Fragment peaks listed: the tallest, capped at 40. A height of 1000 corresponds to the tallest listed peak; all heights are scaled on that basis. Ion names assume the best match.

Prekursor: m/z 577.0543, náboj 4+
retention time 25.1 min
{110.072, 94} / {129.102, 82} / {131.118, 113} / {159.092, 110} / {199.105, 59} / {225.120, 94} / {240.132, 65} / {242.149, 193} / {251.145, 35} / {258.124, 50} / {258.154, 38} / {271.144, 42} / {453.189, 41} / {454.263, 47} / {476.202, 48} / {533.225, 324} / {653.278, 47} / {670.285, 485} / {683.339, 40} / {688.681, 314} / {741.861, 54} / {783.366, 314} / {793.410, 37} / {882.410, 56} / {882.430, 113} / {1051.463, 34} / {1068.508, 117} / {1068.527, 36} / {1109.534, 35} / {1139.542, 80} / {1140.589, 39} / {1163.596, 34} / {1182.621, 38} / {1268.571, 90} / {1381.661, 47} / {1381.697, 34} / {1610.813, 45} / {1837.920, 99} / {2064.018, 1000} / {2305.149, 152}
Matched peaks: 2064.02: y18, 670.29: y6, 533.23: y5, 783.37: y7, 688.68: y18³⁺, 242.15: b2, 882.43: y8, 159.09: immonium W, 1837.92: y16, 225.12: b2-NH3, 110.07: immonium H, 1268.57: y11, 1139.54: y10, 741.86: y13²⁺, 476.20: y4, 454.26: internal-PEKV, 1610.81: y14, 1068.53: y9, 251.15: internal-IH, 1051.46: y9-NH3, 1381.70: y12
Peptide candidates:
1. LQPEKVQTLEAWVIHGGRED (confident)
Mods: none
Elemental formula: C102H161N29O32
Calculated monoisotopic mass: 2304.1862 Da
Cleavages seen: 13 of 19
Protein match: ADP-ribosyl cyclase/cyclic ADP-ribose hydrolase 1 (CD38, P28907)

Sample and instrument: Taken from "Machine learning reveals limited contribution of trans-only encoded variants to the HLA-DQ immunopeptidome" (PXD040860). The sample analysed here came from Homo sapiens. Recorded for this sample: run type: fraction series; strain: IHW09061; material: HLA-homozygous B lymphoblastoid cells; medium: RPMI with 15% fetal bovine serum and sodium pyruvate; extract: HLA-DQ-bound peptides (SPVL3 antibody affinity eluate); fraction: RP-HPLC fraction 24. These are peptides measured without any protease digest. Recorded on TripleTOF 5600.